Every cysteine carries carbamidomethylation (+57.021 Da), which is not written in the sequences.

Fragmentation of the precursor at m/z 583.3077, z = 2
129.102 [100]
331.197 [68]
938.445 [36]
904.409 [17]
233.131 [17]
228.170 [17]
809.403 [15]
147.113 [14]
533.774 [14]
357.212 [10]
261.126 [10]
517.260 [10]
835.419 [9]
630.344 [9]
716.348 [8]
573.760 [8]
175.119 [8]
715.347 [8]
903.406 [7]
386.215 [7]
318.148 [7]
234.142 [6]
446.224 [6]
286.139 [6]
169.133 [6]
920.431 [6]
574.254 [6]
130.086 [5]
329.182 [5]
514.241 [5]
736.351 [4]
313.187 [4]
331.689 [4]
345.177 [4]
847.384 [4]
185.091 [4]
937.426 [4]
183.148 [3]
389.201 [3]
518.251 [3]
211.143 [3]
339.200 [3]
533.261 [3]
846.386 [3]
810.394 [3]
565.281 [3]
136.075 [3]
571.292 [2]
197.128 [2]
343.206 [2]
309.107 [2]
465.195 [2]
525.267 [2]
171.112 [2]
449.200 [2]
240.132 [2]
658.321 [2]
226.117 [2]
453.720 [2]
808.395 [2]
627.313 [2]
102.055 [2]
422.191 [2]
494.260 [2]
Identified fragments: no assignments
Leading candidate: unassigned
Observed mass: 1164.601 Da

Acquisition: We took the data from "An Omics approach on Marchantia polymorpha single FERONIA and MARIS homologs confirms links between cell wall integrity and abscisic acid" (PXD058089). Taxon: Marchantia polymorpha. Experimental condition: run type: fraction series; material: thallus with rhizoids; pooled conditions: Tak-1, Tak-2, Mpfer-1, Mpmri-1; extract: strong cation exchange fractionation; fraction: SCX fraction 7. Proteolysis was carried out with trypsin. The spectra come from Q Exactive Plus, and fragmentation was by HCD.